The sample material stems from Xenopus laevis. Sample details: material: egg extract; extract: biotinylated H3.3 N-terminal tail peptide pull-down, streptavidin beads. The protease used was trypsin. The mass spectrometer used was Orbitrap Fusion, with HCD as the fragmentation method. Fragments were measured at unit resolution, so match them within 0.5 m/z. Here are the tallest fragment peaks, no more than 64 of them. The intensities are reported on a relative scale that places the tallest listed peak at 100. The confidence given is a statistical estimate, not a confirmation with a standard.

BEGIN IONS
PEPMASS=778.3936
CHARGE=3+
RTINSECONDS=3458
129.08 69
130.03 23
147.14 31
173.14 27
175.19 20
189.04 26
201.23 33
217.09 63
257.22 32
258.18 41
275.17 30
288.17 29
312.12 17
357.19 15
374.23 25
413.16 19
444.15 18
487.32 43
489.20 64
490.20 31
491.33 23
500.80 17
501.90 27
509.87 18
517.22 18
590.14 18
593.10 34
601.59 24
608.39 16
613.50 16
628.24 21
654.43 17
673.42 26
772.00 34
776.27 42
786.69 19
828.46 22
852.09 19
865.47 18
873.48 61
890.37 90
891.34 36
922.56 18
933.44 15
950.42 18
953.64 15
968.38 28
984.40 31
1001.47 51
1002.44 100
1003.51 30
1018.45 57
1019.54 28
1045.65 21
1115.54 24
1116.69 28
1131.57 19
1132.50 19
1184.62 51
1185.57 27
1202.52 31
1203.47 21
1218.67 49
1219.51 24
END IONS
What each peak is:
m/z 129.08: y1-H2O
m/z 147.14: y1
m/z 189.04: a2
m/z 217.09: b2
m/z 257.22: y2-H2O
m/z 258.18: y2-NH3
m/z 275.17: y2
m/z 288.17: b3
m/z 357.19: y3-NH3 or b4-H2O
m/z 374.23: y3
m/z 444.15: b5-H2O
m/z 487.32: y4
m/z 501.90: b10^2
m/z 509.87: y9^2
m/z 590.14: b6
m/z 673.42: y6
m/z 776.27: y7
m/z 873.48: b9
m/z 890.37: y8
m/z 891.34: y8 13C
m/z 1001.47: y9-NH3
m/z 1002.44: b10
m/z 1003.51: b10 13C
m/z 1018.45: y9
m/z 1019.54: y9 13C
m/z 1115.54: b11
m/z 1116.69: y21^2
m/z 1131.57: y10
m/z 1184.62: b12-H2O
m/z 1185.57: b12-H2O 13C
m/z 1202.52: b12
m/z 1203.47: b12 13C
m/z 1218.67: y11
m/z 1219.51: y11 13C
Best candidate: TDASSKPSVEISIQNCGELVQK, probability 99%
Mods: none | Theoretical neutral mass: 2332.1580 Da | Explained intensity: 65% | Bond coverage: 16 of 21 | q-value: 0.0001